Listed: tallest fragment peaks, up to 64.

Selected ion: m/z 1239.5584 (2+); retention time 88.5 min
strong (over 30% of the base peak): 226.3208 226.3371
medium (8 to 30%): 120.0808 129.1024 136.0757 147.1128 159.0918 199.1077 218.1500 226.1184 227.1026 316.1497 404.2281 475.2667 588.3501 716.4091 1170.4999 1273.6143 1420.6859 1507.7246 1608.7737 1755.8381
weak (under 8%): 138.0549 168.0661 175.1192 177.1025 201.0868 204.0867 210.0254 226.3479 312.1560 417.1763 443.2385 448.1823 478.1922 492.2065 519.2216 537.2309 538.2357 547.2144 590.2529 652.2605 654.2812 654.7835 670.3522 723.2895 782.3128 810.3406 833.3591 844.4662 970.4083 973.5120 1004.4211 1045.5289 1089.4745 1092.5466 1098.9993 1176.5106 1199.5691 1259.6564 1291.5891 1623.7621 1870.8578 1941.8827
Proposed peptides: {"ASSSGFADFTSFGNEEQQLAWAK": 0.99}
Modified residues: none; Molecular formula: C110H156N28O38; Calculated monoisotopic mass: 2477.1135 Da; Precursor mass error: -4.6 ppm; Matched intensity: 39%; Bonds covered: 15 of 22; Protein: Epidermal growth factor receptor substrate 15-like 1 (Eps15l1, A0A8I6A726); Measured neutral mass: 2477.102 Da
Fragment ions: y1 147.1128; y2 218.1500; y3 404.2281; y4 475.2667; y5 588.3501; y6 716.4091; y7 844.4662; y8 973.5120; y11 1273.6143; y12 1420.6859; y13 1507.7246; y14 1608.7737; y15 1755.8381; y16 1870.8578; y17 1941.8827; b6 537.2309; b8 723.2895; y1-H2O 129.1024; y10-NH3 1199.5691; b6-H2O 519.2216; b7-H2O 590.2529; int. FGNE 448.1823; Imm-F 120.0808; Imm-W 159.0918

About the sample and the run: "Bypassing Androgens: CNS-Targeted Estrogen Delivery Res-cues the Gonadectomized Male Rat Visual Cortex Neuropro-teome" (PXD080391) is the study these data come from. In terms of species, the sample is from Rattus norvegicus. The study asks how androgen deprivation by orchiectomy changes the visual cortex proteome of male Brown Norway rats. It also tests whether brain-targeted estradiol delivery from DHED prodrug eye drops reverses these changes. The discovery comparison is intact (naive) versus orchiectomized rats, n=5 each; a second set compares orchiectomized rats given DHED or vehicle eye drops for 21 days. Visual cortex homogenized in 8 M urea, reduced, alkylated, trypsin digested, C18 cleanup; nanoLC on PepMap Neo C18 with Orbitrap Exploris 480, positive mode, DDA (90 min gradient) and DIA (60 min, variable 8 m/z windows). Conditions of this sample: strain: Brown Norway; material: visual cortex; treatment: orchiectomy. Protease for the digest: trypsin. Run on Orbitrap Exploris 480.